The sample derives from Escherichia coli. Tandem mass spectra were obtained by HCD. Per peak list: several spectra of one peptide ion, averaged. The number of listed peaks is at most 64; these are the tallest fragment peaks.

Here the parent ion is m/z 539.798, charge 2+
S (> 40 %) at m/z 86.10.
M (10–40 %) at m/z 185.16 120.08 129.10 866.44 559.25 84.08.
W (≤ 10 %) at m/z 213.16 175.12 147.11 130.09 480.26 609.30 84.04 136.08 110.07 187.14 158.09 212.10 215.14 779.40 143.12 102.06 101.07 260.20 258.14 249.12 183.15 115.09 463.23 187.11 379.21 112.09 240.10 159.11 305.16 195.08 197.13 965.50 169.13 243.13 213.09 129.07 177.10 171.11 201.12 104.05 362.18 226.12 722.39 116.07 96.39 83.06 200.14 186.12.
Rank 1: IVSGIETGFR 99%
Mods: none; Molecular formula: C48H79N13O15; Intensity explained: 71%; Bonds covered: 8 of 9
Assigned peaks: 175.12 (y1), 379.21 (y3), 480.26 (y4), 609.30 (y5), 722.39 (y6), 779.40 (y7), 866.44 (y8), 965.50 (y9), 213.16 (b2), 158.09 (y1-NH3), 362.18 (y3-NH3), 463.23 (y4-NH3), 185.16 (a2), 143.12 (int(GI-CO)), 159.11 (int(VS-CO)), 171.11 (int(GI)), 187.11 (int(VS)), 215.14 (int(IE-CO)), 243.13 (int(IE)), 258.14 (int(SGI)), 84.04 (imm(E-H2O)), 86.10 (imm(L/I)), 102.06 (imm(E)), 112.09 (imm(R-NH3)), 120.08 (imm(F))